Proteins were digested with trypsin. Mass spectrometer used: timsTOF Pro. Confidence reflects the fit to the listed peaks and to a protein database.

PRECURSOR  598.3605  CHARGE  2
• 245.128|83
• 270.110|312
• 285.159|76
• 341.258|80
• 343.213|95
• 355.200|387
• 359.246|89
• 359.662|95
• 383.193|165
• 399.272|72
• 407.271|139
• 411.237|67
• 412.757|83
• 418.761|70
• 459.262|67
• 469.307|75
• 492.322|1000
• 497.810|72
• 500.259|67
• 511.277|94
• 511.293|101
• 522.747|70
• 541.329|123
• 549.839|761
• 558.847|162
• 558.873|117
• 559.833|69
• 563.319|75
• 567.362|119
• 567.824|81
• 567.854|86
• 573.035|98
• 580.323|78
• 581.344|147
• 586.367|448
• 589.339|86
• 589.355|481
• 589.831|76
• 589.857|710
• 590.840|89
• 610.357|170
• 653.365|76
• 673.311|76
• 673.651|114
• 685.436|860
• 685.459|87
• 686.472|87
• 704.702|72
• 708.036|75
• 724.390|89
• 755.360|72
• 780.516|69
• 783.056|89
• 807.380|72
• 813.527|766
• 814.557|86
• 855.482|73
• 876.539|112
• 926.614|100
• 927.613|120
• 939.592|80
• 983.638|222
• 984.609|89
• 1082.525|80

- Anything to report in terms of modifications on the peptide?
  Modifications to report: none.

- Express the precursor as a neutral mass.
  A neutral mass of 1194.706 Da follows from (m/z − 1.00728) × 2.

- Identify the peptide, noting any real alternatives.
  1. PDGLKVNIIAR, 99%

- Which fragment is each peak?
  {"b3": 270.110, "int LKV": 341.258, "a4": 355.200, "y3": 359.246, "b4": 383.193, "y7 2+": 407.271, "y9 2+": 492.322, "b5": 511.293, "y10-NH3 2+": 541.329, "y10 2+": 549.839, "y5": 586.367, "p-H2O 2+": 589.355, "p-NH3 2+": 589.857, "b6": 610.357, "y6": 685.436, "b7": 724.390, "y7": 813.527, "y8": 926.614, "y9": 983.638}

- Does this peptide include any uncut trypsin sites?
  Number missed: 1, directly after K5.

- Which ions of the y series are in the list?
  y3, y5, y6, y7, y8, y9 and y10.